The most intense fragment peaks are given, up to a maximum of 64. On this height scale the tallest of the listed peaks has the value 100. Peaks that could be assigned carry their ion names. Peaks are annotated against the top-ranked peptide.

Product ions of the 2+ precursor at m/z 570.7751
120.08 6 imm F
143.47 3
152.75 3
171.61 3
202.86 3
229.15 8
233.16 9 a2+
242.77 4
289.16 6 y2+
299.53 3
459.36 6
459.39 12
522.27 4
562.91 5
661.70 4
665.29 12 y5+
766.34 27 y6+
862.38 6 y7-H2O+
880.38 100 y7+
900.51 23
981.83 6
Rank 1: FINTFNDNR
Probability: 99%
Elemental formula: C50H73N15O16
Monoisotopic mass: 1139.5360 Da
Matched intensity: 66%
Bond coverage: 4 of 8
Precursor neutral mass: 1139.536 Da

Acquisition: Biological source: Arabidopsis thaliana. The sample: strain: Col-0; extract: anti-YFP co-immunoprecipitate. Digestion of the proteins employed trypsin. Acquired on Q Exactive. These are deconvoluted peaks, so an ion of higher charge, the precursor included, can appear at its 1+ m/z.